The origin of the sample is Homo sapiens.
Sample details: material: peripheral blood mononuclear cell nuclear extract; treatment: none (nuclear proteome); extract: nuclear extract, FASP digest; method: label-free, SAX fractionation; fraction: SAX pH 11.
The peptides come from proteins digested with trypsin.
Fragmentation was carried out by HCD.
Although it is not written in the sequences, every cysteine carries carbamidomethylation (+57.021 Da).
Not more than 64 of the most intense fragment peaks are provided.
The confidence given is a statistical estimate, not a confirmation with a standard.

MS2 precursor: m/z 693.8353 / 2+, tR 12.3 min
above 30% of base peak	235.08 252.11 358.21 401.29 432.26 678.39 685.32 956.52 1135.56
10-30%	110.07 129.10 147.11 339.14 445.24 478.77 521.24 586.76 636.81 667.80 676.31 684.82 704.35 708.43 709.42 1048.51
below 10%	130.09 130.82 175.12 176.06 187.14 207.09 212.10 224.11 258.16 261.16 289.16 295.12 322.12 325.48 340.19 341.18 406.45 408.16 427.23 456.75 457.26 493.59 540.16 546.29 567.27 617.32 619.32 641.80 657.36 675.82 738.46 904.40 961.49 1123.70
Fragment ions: 147.11 is y1 +K, 261.16 is y2 +N, 358.21 is y3 +P, 445.24 is y4 +S, 546.29 is y5 +T, 617.32 is y6 +A, 704.35 is y7 +S, 961.49 is y10 +GTV, 1048.51 is y11 +S, 1135.56 is y12 +S, 636.81 is y13 2+ +H, 252.11 is b2 +NH, 339.14 is b3 +S, 129.10 is y1-H2O, 130.09 is y1-NH3, 340.19 is y3-H2O, 341.18 is y3-NH3, 427.23 is y4-H2O, 235.08 is b2-NH3, 322.12 is b3-NH3, 408.16 is b4-H2O, 224.11 is a2, 684.82 is parent-H2O 2+, 685.32 is parent-NH3 2+, 212.10 is int. PN, 110.07 is immonium H
Peptide call: NHSSGTVSATSPNK (secure)
Molecular formula: C55H91N19O23; Calculated monoisotopic mass: 1385.6535 Da; Taxon: Homo sapiens; Stretches of unproven order: G5-V7